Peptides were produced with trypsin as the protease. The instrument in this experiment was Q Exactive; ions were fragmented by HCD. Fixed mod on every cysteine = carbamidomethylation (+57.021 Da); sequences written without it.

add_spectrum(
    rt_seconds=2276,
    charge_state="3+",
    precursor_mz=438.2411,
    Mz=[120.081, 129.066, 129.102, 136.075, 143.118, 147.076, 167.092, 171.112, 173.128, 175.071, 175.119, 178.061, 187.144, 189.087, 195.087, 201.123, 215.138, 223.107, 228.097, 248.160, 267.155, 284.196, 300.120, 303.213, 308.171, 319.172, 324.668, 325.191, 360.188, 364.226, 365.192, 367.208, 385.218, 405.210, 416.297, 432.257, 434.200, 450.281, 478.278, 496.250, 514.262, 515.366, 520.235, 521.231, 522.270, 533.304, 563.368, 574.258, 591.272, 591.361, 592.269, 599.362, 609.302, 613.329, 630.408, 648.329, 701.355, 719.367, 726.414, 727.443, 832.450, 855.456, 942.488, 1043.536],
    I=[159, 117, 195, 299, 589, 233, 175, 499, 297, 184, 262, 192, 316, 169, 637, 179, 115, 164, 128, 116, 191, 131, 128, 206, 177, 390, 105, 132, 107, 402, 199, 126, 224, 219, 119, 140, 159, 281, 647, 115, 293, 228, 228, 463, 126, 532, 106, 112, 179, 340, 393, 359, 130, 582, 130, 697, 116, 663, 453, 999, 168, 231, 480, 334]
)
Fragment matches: 248.16 y2 +TK, 385.22 y3 +H, 514.26 y4 +E, 613.33 y5 +V, 726.41 y6 +I, 855.46 y7 +E, 942.49 y8 +S, 1043.54 y9 +T, 522.27 y9^2, 171.11 b2 +VA, 129.10 y1-H2O, 367.21 y3-H2O, 496.25 y4-H2O, 143.12 a2
Shortlist:
- VAVTSEIVEHTK: very strong, 99%
Monoisotopic mass: 1311.7034 Da | Error: -1.5 ppm | Explained intensity: 25% | Bond coverage: 9 of 11 | Neutral mass: 1311.701 Da